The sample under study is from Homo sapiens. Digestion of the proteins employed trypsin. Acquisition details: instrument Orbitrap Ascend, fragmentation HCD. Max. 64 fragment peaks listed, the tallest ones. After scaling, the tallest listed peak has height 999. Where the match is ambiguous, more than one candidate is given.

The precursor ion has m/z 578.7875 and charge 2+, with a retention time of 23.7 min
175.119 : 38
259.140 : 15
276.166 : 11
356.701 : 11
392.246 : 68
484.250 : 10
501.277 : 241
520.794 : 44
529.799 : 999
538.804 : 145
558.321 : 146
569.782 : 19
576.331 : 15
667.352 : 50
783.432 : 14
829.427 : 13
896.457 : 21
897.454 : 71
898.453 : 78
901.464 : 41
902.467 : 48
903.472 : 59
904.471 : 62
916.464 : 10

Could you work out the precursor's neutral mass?
Result 1155.560 Da; calc: (m/z − 1.00728) × 2.

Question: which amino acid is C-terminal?
Arginine (R)

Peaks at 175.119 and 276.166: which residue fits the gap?
Peak-to-peak difference 101.047; matches threonine (T), residue mass 101.048.

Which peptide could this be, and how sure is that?
[+304.2071]-SPS[+79.9663]PGATR, 99%

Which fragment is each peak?
y1 175.12, y2-NH3 259.14, y2 276.17, b1 392.25, y5-NH3 484.25, y5 501.28, precursor-H3PO4(2+) 529.80, b3-H3PO4 558.32, precursor-H2O(2+) 569.78, y7-H3PO4 667.35, b6-H3PO4 783.43

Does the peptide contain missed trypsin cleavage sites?
There are none.

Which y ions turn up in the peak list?
y1, y2 and y5.